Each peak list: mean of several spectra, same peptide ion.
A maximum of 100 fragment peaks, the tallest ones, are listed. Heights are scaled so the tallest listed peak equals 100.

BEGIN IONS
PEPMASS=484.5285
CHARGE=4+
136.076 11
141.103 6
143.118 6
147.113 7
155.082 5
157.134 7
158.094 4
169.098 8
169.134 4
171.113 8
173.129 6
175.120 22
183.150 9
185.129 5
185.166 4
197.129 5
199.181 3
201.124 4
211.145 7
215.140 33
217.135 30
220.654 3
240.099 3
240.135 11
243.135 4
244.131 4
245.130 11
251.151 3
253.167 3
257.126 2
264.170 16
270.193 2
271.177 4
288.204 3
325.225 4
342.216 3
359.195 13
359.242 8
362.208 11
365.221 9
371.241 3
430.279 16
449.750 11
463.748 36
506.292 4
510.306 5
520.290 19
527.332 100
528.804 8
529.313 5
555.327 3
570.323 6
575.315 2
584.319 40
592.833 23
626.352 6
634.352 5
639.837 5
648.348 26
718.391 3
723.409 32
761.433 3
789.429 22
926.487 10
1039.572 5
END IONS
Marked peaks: 175.120 (y1 +R), 288.204 (y2 +I), 359.242 (y3 +A), 430.279 (y4 +A), 527.332 (y5 +P), 264.170 (y5^2), 270.193 (b2 +IR), 371.241 (b3 +T), 555.327 (b5 +PS), 718.391 (b6 +Y), 789.429 (b7 +A), 926.487 (b8 +H), 463.748 (b8^2), 1039.572 (b9 +L), 520.290 (b9^2), 584.319 (b10^2 +Q), 648.348 (b11^2 +Q), 158.094 (y1-NH3), 271.177 (y2-NH3), 342.216 (y3-NH3), 510.306 (y5-NH3), 253.167 (b2-NH3), 575.315 (b10-H2O^2), 639.837 (b11-NH3^2), 761.433 (a7), 141.103 (int PA-CO), 157.134 (int AI-CO), 169.098 (int PA), 183.150 (int IP-CO), 185.129 (int AI), 211.145 (int IP), 240.135 (int PAA), 251.151 (int HL), 257.126 (int QQ), 136.076 (immonium Y)
Match: IRTPSYAHLQQIPAAIR (99%)
Calculated monoisotopic mass: 1934.0850 Da
Intensity explained: 61%
Backbone bonds with an ion: 14 of 16
Residues the ladder does not order: I1-R2, P4-S5

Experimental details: Sample origin: Escherichia coli. Fragmentation: HCD.